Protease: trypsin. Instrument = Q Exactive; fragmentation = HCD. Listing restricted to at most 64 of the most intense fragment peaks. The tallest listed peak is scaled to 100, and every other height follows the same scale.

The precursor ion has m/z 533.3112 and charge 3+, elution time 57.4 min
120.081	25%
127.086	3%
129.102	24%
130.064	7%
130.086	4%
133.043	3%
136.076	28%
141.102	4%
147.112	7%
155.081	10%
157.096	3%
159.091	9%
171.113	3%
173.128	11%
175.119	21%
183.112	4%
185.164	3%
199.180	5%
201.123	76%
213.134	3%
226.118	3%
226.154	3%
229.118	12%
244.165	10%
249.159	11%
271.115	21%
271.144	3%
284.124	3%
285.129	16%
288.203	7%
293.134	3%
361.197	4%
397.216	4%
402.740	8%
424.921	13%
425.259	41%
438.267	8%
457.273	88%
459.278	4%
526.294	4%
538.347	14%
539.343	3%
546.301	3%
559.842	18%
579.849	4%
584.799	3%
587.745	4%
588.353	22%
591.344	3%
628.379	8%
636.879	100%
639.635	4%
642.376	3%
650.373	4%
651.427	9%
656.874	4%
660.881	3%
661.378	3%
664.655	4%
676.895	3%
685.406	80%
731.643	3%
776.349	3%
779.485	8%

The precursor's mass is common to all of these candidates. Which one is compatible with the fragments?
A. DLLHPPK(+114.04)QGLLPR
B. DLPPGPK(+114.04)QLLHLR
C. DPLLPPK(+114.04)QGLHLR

B, namely DLPPGPK(+114.04)QLLHLR. In terms of matched b and y ions, the counts are 3 for A, 12 for B and 6 for C.

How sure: almost certain
Labelled peaks: y1 at 175.119, y2 at 288.203, y3 at 425.259, y3^2+ at 213.134, y4 at 538.347, y5 at 651.427, y6 at 779.485, y8^2+ at 559.842, y9^2+ at 588.353, y10^2+ at 636.879, y10^3+ at 424.921, y11^2+ at 685.406, y11^3+ at 457.273, b2 at 229.118, y11-NH3^2+ at 676.895, a2 at 201.123, int. PG-CO at 127.086, int. PG at 155.081, int. GPK(+114.04) at 397.216